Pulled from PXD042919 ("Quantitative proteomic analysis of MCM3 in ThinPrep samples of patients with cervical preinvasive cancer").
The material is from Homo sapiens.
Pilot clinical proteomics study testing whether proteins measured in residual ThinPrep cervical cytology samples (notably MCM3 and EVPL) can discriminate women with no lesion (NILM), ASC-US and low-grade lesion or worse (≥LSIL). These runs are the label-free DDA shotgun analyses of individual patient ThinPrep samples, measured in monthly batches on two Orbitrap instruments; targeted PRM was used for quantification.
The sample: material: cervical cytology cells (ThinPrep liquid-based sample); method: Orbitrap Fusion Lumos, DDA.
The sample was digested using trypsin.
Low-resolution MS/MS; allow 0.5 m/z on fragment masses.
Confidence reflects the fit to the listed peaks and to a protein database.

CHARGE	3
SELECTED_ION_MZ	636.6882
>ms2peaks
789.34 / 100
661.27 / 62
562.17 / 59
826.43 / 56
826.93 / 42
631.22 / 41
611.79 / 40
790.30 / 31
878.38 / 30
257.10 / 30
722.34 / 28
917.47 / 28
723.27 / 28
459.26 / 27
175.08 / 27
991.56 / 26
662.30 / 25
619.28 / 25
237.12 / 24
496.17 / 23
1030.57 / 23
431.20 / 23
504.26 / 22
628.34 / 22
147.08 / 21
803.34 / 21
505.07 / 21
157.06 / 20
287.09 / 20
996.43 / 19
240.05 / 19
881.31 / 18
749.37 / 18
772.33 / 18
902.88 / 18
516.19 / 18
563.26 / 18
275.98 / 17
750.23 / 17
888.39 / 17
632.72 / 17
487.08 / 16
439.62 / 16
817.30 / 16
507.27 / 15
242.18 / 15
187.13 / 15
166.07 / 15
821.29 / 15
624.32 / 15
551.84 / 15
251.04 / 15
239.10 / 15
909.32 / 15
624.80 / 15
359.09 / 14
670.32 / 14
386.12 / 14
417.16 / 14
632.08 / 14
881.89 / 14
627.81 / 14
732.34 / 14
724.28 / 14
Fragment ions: 789.34: y6; 661.27: y5; 562.17: y4; 826.43: y13(2+); 790.30: y6 iso1; 878.38: b7; 257.10: b2; 917.47: y7; 459.26: y7(2+); 175.08: y1; 991.56: b8; 662.30: y5 iso1; 619.28: b5-NH3; 496.17: b8(2+); 1030.57: y8; 431.20: y3; 803.34: b13(2+); 157.06: y1-H2O; 240.05: b2-NH3; 749.37: b6; 772.33: y6-NH3; 563.26: y4 iso1; 439.62: b7(2+); 507.27: b4; 624.32: b10(2+); 239.10: b2-H2O; 732.34: b6-NH3
Likeliest peptide: KQHLEIELKQVMQQR
Assignment confidence: very high
Calculated monoisotopic mass: 1907.0411 Da; Mass error: +0.9 ppm; Cleavages seen: 11 of 14; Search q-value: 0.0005; Species: Homo sapiens; Precursor neutral mass: 1907.043 Da; Order not shown by the fragments: K1-Q2, H3-L4, E5-I6